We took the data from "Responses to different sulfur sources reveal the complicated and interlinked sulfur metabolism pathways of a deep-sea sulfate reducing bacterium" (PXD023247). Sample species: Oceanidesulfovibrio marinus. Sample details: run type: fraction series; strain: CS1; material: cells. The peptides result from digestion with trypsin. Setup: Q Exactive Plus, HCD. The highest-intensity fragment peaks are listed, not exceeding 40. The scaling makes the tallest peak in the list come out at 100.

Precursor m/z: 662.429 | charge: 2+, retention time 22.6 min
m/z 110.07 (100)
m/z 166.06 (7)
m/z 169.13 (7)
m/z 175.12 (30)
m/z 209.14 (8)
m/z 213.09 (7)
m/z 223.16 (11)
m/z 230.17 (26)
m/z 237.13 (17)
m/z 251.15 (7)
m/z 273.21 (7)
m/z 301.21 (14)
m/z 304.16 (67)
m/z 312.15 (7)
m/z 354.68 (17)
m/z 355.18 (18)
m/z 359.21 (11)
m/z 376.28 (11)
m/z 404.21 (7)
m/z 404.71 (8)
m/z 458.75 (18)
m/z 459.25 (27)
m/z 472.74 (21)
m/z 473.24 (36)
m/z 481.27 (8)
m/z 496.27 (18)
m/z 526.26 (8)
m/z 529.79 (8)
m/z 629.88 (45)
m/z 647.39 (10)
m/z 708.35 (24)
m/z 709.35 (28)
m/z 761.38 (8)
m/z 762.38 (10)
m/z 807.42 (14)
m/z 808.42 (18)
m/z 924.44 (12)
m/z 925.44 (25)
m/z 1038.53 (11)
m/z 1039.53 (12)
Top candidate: (+229.16)-NHIIIQK(+229.16) (probable)
Calculated mass: 1322.8440 Da | Explained intensity: 19% | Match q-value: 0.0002 | Order not fixed by the main ion series: N1-H2, I3-Q6
Peaks accounted for: 110.07: imm. H, 230.17: tag ion, 376.28: y1, 481.27: b2
Probable co-eluting peptide: (+229.16)-EHPDVHIYTAAVDER/3 at m/z 661.01, with 175.12: y1, 304.16: y2, 496.27: b2, 708.35: b4, 761.38: y7, 807.42: b5, 924.44: y8